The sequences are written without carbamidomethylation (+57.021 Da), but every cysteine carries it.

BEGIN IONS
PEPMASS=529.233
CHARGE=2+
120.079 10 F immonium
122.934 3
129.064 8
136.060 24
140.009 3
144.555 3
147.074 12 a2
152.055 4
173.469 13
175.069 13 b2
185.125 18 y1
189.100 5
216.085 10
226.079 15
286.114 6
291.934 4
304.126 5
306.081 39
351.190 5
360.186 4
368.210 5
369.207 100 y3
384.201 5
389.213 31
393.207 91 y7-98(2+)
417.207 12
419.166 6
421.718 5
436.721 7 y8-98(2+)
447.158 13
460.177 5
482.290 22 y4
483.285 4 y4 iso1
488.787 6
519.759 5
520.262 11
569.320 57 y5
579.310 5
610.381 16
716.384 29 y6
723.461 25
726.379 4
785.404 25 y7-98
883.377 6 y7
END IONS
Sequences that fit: {"SSS(+79.97)FSLPSR(+10.01)": "99%"}
Elemental formula: C35[13C]6H67N8[15N]4O18P | Calculated monoisotopic mass: 1056.4517 Da | Bond coverage: 6 of 8 | Protein match: Protein FAM53B (FAM53B, Q14153) | Position in protein: 165-173 | Stretches of unproven order: P7-S8

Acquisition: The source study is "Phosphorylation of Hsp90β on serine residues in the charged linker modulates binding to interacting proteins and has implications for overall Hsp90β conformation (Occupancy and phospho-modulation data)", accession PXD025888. The sample comes from Homo sapiens. Instrument of acquisition: Orbitrap Fusion.